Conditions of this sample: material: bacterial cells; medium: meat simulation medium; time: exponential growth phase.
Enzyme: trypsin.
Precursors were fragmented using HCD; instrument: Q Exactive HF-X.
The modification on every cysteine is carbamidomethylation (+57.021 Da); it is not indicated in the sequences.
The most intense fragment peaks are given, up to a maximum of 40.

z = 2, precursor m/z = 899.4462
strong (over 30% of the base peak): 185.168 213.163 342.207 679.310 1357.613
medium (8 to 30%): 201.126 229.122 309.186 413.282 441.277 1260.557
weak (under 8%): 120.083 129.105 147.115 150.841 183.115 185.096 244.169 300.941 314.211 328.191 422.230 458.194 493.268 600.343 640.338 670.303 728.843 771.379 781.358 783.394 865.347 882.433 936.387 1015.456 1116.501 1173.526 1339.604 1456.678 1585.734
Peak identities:
147.115 y(1)
422.230 y(4)
493.268 y(5)
640.338 y(6)
771.379 y(7)
1015.456 y(9)
1116.501 y(10)
1173.526 y(11)
1260.557 y(12)
1357.613 y(13)
679.310 y(13) 2+
1456.678 y(14)
728.843 y(14) 2+
1585.734 y(15)
213.163 b(2)
342.207 b(3)
441.277 b(4)
129.105 y(1)-H2O
1339.604 y(13)-H2O
670.303 y(13)-H2O 2+
185.168 a(2)
314.211 a(3)
413.282 a(4)
185.096 int PS
201.126 int VE-CO
229.122 int VE
328.191 int VEV
458.194 int PSGTD
120.083 immonium F
Leading candidate: LVEVPSGTDEMFASSTK (firm)
Theoretical neutral mass: 1796.8502 Da
Mass error: +15.4 ppm
Explained intensity: 90%
Backbone bonds with an ion: 12 of 16
Source protein: Pyruvate kinase (pyk, A0A1D2LXA8)
Protein positions: 421-437
Residues the ladder does not order: L1-V2, D9-E10, S14-T16